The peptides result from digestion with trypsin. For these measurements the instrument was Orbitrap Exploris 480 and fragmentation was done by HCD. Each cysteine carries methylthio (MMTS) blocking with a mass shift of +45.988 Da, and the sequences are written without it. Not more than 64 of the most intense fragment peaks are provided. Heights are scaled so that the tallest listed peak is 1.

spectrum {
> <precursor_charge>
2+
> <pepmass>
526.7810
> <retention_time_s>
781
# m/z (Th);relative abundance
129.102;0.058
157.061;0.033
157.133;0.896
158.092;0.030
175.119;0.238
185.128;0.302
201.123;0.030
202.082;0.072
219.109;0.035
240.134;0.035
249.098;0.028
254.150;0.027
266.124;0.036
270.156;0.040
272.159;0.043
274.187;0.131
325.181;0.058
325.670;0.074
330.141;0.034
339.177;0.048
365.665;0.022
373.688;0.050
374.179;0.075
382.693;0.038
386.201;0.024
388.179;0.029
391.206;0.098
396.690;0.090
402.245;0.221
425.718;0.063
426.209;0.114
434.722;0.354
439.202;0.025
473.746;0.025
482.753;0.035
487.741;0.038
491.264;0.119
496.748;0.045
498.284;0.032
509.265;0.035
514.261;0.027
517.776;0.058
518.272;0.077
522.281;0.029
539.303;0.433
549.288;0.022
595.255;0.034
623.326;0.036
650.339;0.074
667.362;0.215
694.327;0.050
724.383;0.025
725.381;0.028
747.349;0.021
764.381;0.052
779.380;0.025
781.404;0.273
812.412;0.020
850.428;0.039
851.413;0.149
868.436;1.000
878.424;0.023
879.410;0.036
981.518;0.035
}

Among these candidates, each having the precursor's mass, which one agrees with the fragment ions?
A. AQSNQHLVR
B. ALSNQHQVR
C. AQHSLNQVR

Choice B (ALSNQHQVR). A count of matched b and y ions gives 5 for A, 17 for B and 6 for C.

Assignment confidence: 99%
Fragment matches: 868.436 (y7+), 157.133 (a2+), 539.303 (y4+), 434.722 (y7++), 185.128 (b2+), 781.404 (y6+), 175.119 (y1+), 402.245 (y3+), 667.362 (y5+), 851.413 (y7-NH3+), 274.187 (y2+), 491.264 (y8++), 426.209 (y7-NH3++), 391.206 (y6++), 518.272 (p-NH3++), 325.670 (y5-NH3++), 650.339 (y5-NH3+), 202.082 (int SN), 425.718 (y7-H2O++), 517.776 (p-H2O++), 764.381 (y6-NH3+), 272.159 (b3+), 270.156 (y4++), 850.428 (y7-H2O+), 382.693 (y6-NH3++), 266.124 (int QH), 482.753 (y8-NH3++), 981.518 (y8+), 330.141 (int SNQ), 201.123 (int LS), 158.092 (y1-NH3+), 522.281 (y4-NH3+), 254.150 (b3-H2O+), 514.261 (b5+), 779.380 (b7+), 386.201 (b4+)